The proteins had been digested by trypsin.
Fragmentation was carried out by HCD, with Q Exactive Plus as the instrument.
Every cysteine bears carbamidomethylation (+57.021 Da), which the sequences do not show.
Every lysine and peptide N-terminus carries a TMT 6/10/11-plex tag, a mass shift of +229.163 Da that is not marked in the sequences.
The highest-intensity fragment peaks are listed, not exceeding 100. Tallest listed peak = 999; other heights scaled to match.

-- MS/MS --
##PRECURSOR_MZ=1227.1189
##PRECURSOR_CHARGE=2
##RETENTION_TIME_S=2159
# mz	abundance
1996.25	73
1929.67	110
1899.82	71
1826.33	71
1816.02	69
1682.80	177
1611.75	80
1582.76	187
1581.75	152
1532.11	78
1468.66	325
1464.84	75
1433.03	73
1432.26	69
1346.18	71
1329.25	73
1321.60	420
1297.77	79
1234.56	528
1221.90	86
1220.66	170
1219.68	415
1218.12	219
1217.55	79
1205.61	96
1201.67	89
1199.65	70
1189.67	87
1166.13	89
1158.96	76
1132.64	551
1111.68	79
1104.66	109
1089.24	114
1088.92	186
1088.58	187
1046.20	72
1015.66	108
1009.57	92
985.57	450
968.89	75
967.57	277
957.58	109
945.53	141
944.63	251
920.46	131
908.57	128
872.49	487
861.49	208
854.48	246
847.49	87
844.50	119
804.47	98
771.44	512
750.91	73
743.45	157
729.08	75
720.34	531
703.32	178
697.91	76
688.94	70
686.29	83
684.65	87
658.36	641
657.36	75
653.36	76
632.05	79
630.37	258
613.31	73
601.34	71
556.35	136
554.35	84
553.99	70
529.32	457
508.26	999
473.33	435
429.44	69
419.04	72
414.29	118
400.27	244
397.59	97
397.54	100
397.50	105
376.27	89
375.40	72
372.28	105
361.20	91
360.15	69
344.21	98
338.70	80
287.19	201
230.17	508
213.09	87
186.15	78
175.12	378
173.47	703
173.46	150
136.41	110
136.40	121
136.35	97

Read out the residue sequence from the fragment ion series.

Neutral mass 2452.223 Da (precursor m/z 1227.1189, 2+).

Take water plus a proton (19.018) as the start and read the y series from the C-terminus:
y1 175.12: +156.10 = R
y2 361.20: +186.08 = W
y3 508.26: +147.06 = F
y5 720.34: +212.08 = possibly D + P
y7 920.46: +200.12 = possibly L/I + S, or T + V
y? 1234.56: +314.10 = a gap, left open
y? 1321.60: +87.04 = S
y? 1468.66: +147.06 = F
y? 1581.75: +113.09 = L/I
y? 1682.80: +101.05 = T
Spacing between the final y ion and MH+: 770.43 = a gap, left open

b series read N-terminus first; origin at a proton (1.007):
b1 287.19: +286.18 = G with the terminal +229.16
b2 400.27: +113.08 = L/I
b3 529.32: +129.05 = E
b4 658.36: +129.04 = E
b5 771.44: +113.08 = L/I
b6 872.49: +101.05 = T
b7 985.57: +113.08 = L/I
b8 1132.64: +147.07 = F
b9 1219.68: +87.04 = S

Putting the steps together: GLEELTLFS[gap 314.10][gap 200.12][gap 212.08]FWR. This is not a full sequence. Each L may be isoleucine.

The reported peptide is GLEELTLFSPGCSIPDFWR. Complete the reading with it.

The gap of 314.10 is PGC(cam), calculated 314.105.
The gap of 200.12 is SI, calculated 200.116.
The gap of 212.08 is PD, calculated 212.080.
Whole peptide: calculated 2452.230 Da, measured 2452.223.

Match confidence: 99%
Assignments: y(1) (175.12) | y(2) (361.20) | y(3) (508.26) | y(5) (720.34) | y(7) (920.46) | y(10) (1234.56) | y(11) (1321.60) | y(12) (1468.66) | y(13) (1581.75) | y(14) (1682.80) | b(1) (287.19) | b(2) (400.27) | b(3) (529.32) | b(4) (658.36) | b(5) (771.44) | b(6) (872.49) | b(7) (985.57) | b(8) (1132.64) | b(9) (1219.68) | y(5)-NH3 (703.32) | b(6)-H2O (854.48) | b(7)-H2O (967.57) | b(9)-H2O (1201.67) | a(2) (372.28) | a(4) (630.37) | a(5) (743.45) | a(6) (844.50) | a(7) (957.58) | precursor-H2O++ (1218.12) | int(PD) (213.09) | int(PDF) (360.15) | tag ion (230.17) | y(13) iso1 (1582.76)